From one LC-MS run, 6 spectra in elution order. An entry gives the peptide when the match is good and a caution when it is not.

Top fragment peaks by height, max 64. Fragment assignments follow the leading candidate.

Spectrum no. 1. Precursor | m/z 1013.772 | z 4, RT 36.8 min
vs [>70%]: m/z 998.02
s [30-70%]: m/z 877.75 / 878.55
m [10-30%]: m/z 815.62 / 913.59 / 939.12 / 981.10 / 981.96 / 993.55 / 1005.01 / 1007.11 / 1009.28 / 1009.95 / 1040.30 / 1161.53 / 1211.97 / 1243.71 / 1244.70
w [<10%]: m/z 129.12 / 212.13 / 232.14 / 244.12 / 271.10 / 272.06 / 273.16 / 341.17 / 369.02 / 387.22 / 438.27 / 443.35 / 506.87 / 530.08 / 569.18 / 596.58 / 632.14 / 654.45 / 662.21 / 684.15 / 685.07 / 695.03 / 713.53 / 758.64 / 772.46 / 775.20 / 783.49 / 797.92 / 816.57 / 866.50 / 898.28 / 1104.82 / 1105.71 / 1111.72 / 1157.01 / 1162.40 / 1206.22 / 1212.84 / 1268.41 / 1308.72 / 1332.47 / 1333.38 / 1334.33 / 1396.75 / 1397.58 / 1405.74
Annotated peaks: [(878.55, "b21(3+)"), (1009.28, "prec-H2O(4+)"), (1040.30, "y18(2+)"), (1211.97, "y21(2+)"), (981.10, "b24(3+)"), (815.62, "b13(2+)"), (1161.53, "y20(2+)"), (913.59, "y8"), (1268.41, "y22(2+)"), (129.12, "y1-H2O"), (1104.82, "y19(2+)"), (438.27, "y4"), (1111.72, "y10"), (1332.47, "y23(2+)"), (775.20, "b6"), (695.03, "b11(2+)"), (244.12, "y2"), (341.17, "y3"), (506.87, "y9(2+)")]
Candidate: KM(+15.99)QQENMKPQEQLTLEPYERDHAVVVGVYRPPPK isolated at M+1
Probability correct: 75%
Could also be: KMQQENM(+15.99)KPQEQLTLEPYERDHAVVVGVYRPPPK isolated at M+1 (10%)

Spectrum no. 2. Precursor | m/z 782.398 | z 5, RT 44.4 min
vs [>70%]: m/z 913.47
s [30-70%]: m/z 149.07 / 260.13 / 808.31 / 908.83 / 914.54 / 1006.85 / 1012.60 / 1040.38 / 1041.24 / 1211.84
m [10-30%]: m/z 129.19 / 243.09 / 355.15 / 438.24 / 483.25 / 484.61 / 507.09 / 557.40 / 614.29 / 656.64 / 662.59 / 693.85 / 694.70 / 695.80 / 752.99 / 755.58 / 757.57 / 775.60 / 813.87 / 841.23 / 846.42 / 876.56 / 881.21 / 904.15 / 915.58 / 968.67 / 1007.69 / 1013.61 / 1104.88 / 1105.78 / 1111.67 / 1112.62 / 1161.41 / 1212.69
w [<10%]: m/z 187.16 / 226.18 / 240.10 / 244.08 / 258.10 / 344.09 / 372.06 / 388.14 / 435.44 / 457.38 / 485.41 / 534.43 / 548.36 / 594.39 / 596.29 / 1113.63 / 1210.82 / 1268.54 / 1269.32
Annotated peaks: [(913.47, "y8"), (1040.38, "y18(2+)"), (260.13, "b2"), (914.54, "y8 iso1"), (1012.60, "y9"), (1006.85, "y26(3+)"), (808.31, "y21(3+)"), (1211.84, "y21(2+)"), (1111.67, "y10"), (1013.61, "y9 iso1"), (757.57, "y6"), (1161.41, "y20(2+)"), (1104.88, "y19(2+)"), (129.19, "y1-H2O"), (243.09, "b2-NH3"), (438.24, "y4"), (693.85, "y18(3+)"), (1112.62, "y10 iso1"), (507.09, "y9(2+)"), (1210.82, "y11"), (388.14, "b3"), (226.18, "y2-H2O"), (457.38, "y8(2+)"), (594.39, "y5"), (1268.54, "y22(2+)")]
Candidate: MQQENMKPQEQLTLEPYERDHAVVVGVYRPPPK isolated at M+1
Probability correct: 80%
Could also be: none

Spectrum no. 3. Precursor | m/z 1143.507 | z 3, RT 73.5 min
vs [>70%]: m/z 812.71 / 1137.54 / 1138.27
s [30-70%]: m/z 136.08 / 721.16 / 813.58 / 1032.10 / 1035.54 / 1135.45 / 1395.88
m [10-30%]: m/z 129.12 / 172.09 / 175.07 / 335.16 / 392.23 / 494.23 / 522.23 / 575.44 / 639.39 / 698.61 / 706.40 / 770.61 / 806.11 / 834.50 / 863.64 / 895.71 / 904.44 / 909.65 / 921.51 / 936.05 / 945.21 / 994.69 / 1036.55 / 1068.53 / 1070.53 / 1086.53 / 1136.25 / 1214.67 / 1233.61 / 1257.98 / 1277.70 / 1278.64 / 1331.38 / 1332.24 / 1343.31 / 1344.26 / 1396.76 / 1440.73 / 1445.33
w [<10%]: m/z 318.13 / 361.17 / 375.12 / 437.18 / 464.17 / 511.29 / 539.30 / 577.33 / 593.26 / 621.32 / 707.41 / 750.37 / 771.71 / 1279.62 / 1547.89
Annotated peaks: [(1137.54, "prec-H2O(3+)"), (1035.54, "y9"), (1032.10, "y27(3+)"), (136.08, "Imm-Y"), (1135.45, "y20(2+)"), (1395.88, "y24(2+)"), (721.16, "y12(2+)"), (1086.53, "y28(3+)"), (945.21, "b17(2+)"), (1331.38, "y23(2+)"), (921.51, "y8"), (335.16, "b3"), (1277.70, "y11"), (1036.55, "y9 iso1"), (706.40, "y6"), (806.11, "y14(2+)"), (863.64, "y15(2+)"), (172.09, "b2"), (994.69, "b18(2+)"), (639.39, "y11(2+)"), (1257.98, "y22(2+)"), (834.50, "y7"), (175.07, "y1"), (909.65, "b16(2+)"), (1445.33, "y25(2+)"), (392.23, "b4"), (1440.73, "y12"), (936.05, "b17-H2O(2+)"), (904.44, "y8-NH3"), (770.61, "y13(2+)"), (1278.64, "y11 iso1"), (522.23, "b5-NH3 or b9(2+)"), (464.17, "y4"), (577.33, "y5"), (361.17, "y3"), (539.30, "b5"), (621.32, "b6-NH3"), (511.29, "a5"), (707.41, "y6 iso1"), (375.12, "b4-NH3"), (750.37, "b7-NH3"), (318.13, "b3-NH3")]
Candidate: NGYGFVEFEDSRDADDAVYELNSKELCGER isolated at M+1
Probability correct: 85%
Could also be: none
Formula: C146H215N39O55S | Order not fixed by the main ion series: N1-G2, E9-D10, S11-D15, E20-L21, G28-E29

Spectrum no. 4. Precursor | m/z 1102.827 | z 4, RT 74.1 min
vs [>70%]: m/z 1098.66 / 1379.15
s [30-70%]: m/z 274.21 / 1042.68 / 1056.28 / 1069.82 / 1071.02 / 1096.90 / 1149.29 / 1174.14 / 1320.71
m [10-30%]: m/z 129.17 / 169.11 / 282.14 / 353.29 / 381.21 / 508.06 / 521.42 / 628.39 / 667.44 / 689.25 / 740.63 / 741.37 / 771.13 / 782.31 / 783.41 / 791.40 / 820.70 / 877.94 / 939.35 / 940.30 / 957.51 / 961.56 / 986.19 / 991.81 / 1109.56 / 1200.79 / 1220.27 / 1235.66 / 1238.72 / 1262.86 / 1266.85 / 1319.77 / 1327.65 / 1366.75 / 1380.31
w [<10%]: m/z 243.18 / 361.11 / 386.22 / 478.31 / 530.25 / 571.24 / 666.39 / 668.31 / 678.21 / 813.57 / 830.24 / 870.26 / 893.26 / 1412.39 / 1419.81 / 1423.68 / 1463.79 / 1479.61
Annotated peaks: [(1379.15, "b36(3+)"), (274.21, "y2"), (1149.29, "b19(2+)"), (1174.14, "y21(2+)"), (1056.28, "y19(2+)"), (1366.75, "y24(2+)"), (1327.65, "b22(2+)"), (1235.66, "b10"), (771.13, "y14(2+)"), (508.06, "y9(2+)"), (877.94, "y16(2+)"), (1423.68, "y25(2+) or y13-H2O"), (678.21, "y12(2+)"), (361.11, "b3-H2O")]
Candidate: KLHDEEIQELQAQIQEQHVQIDVDVSKPDLTAALRDVR isolated at M+1
Probability correct: 40%
Could also be: KLHDEEIQELQAQ(+0.98)IQEQHVQIDVDVSKPDLTAALRDVR (15%); KLHDEEIQELQ(+0.98)AQIQEQHVQIDVDVSKPDLTAALRDVR (10%); KLHDEEIQELQAQIQEQ(+0.98)HVQIDVDVSKPDLTAALRDVR (10%)

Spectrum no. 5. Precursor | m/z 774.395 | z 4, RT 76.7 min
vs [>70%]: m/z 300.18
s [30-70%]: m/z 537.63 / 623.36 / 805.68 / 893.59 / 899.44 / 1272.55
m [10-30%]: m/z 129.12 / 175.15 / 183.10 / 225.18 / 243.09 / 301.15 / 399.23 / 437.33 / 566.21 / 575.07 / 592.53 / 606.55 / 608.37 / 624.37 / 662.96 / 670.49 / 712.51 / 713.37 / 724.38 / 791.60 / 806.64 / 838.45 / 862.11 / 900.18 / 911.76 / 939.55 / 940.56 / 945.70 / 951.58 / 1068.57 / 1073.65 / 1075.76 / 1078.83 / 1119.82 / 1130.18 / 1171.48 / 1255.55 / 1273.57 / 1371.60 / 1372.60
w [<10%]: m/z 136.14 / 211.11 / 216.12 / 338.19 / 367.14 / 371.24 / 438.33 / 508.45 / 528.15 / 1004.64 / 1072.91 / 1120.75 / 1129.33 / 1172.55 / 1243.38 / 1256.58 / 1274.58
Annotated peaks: [(899.44, "y24(3+)"), (805.68, "b15(2+)"), (623.36, "y5"), (537.63, "b15(3+)"), (1272.55, "y11"), (724.38, "y6"), (1273.57, "y11 iso1"), (939.55, "y8"), (838.45, "y7"), (1171.48, "y10"), (1371.60, "y12"), (940.56, "y8 iso1"), (624.37, "y5 iso1"), (437.33, "y3"), (566.21, "y4"), (1078.83, "b20(2+)"), (1372.60, "y12 iso1"), (1255.55, "y11-NH3"), (1068.57, "y9"), (175.15, "y1"), (1004.64, "y18(2+)"), (1129.33, "b21(2+)"), (1072.91, "y19(2+)"), (1172.55, "y10 iso1"), (136.14, "Imm-Y"), (338.19, "y2"), (1243.38, "y22(2+)"), (1256.58, "y11-NH3 iso1"), (216.12, "a2")]
Candidate: (+43.01)-SIGVPIKVLHEAEGHIVTCETNTGEVYR
Probability correct: 65%
Could also be: none

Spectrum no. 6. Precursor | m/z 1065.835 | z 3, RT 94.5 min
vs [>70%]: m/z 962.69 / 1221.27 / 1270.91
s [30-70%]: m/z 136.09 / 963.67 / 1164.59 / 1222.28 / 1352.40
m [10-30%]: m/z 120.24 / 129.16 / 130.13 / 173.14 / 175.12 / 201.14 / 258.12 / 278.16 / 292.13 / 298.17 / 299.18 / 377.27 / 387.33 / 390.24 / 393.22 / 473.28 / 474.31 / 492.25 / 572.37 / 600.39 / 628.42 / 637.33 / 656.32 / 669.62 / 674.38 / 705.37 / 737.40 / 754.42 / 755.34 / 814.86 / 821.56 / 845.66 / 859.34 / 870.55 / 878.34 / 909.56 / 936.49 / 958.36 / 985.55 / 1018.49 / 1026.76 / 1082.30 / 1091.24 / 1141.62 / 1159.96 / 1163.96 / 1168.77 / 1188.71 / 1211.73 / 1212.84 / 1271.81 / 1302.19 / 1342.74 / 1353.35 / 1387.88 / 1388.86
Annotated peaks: [(1221.27, "y21(2+)"), (962.69, "y17(2+)"), (1270.91, "y22(2+)"), (1352.40, "y23(2+) or b24(2+)"), (136.09, "Imm-Y"), (1026.76, "y18(2+)"), (1387.88, "y24(2+)"), (258.12, "b3"), (173.14, "a2"), (377.27, "y3"), (201.14, "b2"), (985.55, "y8"), (129.16, "y1-H2O"), (474.31, "b5-H2O or y4-H2O"), (1163.96, "y20(2+)"), (492.25, "y4 or b5"), (120.24, "Imm-F"), (754.42, "b7"), (878.34, "y15(2+) or b16(2+)"), (393.22, "a4"), (637.33, "b6-H2O"), (278.16, "y2")]
Candidate: SLGYAYVNFQQPADAERALDTMNFDVMK isolated at M+1
Probability correct: 75%
Could also be: SLGYAYVNFQQ(+0.98)PADAERALDTMNFDVMK (5%)

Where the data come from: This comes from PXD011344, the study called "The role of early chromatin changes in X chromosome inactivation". The sample was prepared from Mus musculus. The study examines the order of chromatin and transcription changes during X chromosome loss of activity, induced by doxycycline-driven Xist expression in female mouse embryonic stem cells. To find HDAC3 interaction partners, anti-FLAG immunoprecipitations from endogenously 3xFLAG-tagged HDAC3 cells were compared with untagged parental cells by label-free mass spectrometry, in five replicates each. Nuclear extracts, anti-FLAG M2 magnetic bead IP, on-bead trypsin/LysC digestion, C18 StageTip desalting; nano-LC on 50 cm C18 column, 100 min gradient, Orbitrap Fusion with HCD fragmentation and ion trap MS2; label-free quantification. The sample: strain: TX1072 female embryonic stem cell line or derived clone; material: embryonic stem cell nuclear extract; extract: anti-FLAG immunoprecipitation, on-bead digest. The protein sample was treated with trypsin for digestion. MS/MS on Orbitrap Fusion, fragmentation by HCD. Fragment masses are of low resolution, good to about 0.5 m/z.